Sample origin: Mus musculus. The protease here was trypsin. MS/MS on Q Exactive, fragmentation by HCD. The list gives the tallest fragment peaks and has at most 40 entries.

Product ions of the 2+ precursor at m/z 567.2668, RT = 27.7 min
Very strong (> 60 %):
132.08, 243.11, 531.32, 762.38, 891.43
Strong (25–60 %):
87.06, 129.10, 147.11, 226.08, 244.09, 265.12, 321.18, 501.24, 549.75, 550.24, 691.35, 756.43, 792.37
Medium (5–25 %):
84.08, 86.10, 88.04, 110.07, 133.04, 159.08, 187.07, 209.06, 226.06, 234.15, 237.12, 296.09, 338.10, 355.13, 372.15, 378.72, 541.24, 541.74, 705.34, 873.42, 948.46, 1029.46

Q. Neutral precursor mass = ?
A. Take the m/z, subtract 1.00728, multiply what remains by 2, and you get 1132.519 Da.

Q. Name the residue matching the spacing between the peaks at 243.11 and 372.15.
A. A difference of 129.04 is observed; it matches glutamate (E), residue mass 129.04.

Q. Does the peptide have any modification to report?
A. Yep: carbamidomethylation on C5.

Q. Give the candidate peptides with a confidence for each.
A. NQEAC(+57.02)PLSSK
P(correct): 99%
Alternatives: none close

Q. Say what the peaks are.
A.
mz,ion
84.08,immonium K-NH3
86.10,immonium L/I
87.06,a1
129.10,y1-H2O
133.04,immonium C(cam)
147.11,y1
226.08,b2-NH3
234.15,y2
243.11,b2
321.18,y3
355.13,b3-NH3
372.15,b3
501.24,y9-H2O²⁺
531.32,y5
691.35,y6
762.38,y7
873.42,y8-H2O
891.43,y8

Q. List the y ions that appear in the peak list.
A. y1, y2, y3, y5, y6, y7 and y8.

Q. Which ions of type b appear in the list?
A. b2 and b3.

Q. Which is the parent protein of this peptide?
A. Apolipoprotein M (Apom, Q9Z1R3), residues 181 to 190.